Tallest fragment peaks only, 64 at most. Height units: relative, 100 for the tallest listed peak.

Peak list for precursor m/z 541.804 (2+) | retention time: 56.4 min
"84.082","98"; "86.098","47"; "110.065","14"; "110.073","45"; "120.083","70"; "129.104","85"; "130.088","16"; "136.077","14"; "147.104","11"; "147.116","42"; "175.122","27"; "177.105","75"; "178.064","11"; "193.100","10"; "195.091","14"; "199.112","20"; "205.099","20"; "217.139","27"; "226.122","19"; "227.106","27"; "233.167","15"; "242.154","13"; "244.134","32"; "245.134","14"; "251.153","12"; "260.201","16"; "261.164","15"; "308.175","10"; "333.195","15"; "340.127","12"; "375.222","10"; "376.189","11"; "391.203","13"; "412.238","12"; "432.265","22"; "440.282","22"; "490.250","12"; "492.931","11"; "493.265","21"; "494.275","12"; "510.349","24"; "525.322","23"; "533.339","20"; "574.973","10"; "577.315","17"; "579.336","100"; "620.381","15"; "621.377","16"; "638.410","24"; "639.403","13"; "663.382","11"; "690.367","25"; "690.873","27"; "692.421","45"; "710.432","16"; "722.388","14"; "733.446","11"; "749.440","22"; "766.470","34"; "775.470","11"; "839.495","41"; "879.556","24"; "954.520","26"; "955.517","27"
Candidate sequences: {"KDFIFVSAR": 0.99}
Calculated mass: 1081.5920 Da
Share of listed intensity explained: 38%
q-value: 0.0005
Protein match: Phosphatidylinositol 3,4,5-trisphosphate 5-phosphatase 2 (INPPL1, O15357)
Species: Homo sapiens
Neutral mass: 1081.593 Da
Ions assigned:
* 84.082 = Imm-K-17
* 86.098 = Imm-L/I
* 120.083 = Imm-F
* 175.122 = y1
* 226.122 = b2-18
* 227.106 = b2-17
* 244.134 = b4-17^2+
* 333.195 = y3
* 391.203 = b3
* 432.265 = y4
* 579.336 = y5
* 692.421 = y6
* 839.495 = y7
* 954.520 = y8
* 955.517 = y8 13C
Likely interfering peptide: GFLQQHILK/2 at m/z 542.32, with y1 147.116, b2 205.099, y2 260.201, y4 510.349, y5 638.410, y6 766.470, y7 879.556

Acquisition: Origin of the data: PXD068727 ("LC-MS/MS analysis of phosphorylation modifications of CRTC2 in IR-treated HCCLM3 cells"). Taxon: Homo sapiens. Digestion of the proteins employed trypsin. Acquisition: HCD on Orbitrap Eclipse.